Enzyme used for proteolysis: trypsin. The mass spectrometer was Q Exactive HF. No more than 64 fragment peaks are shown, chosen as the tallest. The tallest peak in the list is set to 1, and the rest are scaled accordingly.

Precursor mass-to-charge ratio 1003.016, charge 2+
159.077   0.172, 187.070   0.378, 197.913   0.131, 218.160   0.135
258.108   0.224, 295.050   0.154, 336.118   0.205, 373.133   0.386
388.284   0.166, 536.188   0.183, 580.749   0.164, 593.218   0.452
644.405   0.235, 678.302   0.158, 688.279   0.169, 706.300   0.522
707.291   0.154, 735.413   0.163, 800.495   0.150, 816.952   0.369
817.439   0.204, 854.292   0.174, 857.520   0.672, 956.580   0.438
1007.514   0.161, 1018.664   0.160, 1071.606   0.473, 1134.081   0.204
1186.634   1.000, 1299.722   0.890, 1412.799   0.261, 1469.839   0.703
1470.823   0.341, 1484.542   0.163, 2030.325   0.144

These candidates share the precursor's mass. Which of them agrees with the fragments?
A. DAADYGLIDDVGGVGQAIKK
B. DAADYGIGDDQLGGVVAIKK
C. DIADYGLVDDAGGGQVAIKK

Answer: A
In terms of matched b and y ions, the counts are 17 for A, 11 for B and 3 for C.

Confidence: 99%
Peak assignments:
159.08: a2
187.07: b2
258.11: b3
336.12: internal-DYG
373.13: b4
388.28: y3
536.19: b5
593.22: b6
644.41: y6
678.30: a7
688.28: b7-H2O
706.30: b7
735.41: y15²⁺
800.50: y8
816.95: y16²⁺
857.52: y9
956.58: y10
1071.61: y11
1186.63: y12
1299.72: y13
1412.80: y14
1469.84: y15